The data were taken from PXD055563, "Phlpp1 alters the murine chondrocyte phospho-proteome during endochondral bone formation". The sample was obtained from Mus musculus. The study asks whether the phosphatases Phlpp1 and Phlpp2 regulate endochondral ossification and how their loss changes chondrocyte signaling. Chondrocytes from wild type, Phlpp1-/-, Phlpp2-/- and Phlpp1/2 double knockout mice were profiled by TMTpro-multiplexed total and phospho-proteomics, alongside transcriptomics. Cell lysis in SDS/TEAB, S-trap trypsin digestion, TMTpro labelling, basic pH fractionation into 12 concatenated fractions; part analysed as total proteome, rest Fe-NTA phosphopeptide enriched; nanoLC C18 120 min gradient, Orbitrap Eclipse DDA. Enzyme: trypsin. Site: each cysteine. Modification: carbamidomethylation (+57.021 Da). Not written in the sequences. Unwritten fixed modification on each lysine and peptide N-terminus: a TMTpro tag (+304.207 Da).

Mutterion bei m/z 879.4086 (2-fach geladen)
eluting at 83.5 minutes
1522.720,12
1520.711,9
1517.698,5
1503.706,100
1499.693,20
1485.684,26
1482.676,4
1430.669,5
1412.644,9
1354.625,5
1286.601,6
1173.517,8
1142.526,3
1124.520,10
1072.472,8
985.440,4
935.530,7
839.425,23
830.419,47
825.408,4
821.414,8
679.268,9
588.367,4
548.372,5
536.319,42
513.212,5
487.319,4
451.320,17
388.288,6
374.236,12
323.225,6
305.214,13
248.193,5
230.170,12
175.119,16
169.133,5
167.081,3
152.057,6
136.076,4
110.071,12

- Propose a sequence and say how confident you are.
  S[Phospho]LTSCSSDFTLR
Estimated confidence: firm, 99%
Alternative assignments: none in contention

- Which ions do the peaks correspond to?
  y1 = 175.119; y4 = 536.319; y7 = 825.408; y8 = 985.440; y9 = 1072.472; y10 = 1173.517; y11 = 1286.601; b2-H3PO4 = 487.319; b3-H3PO4 = 588.367; b8-H3PO4 = 1124.520; p-H3PO4++ = 830.419; whole tag = 305.214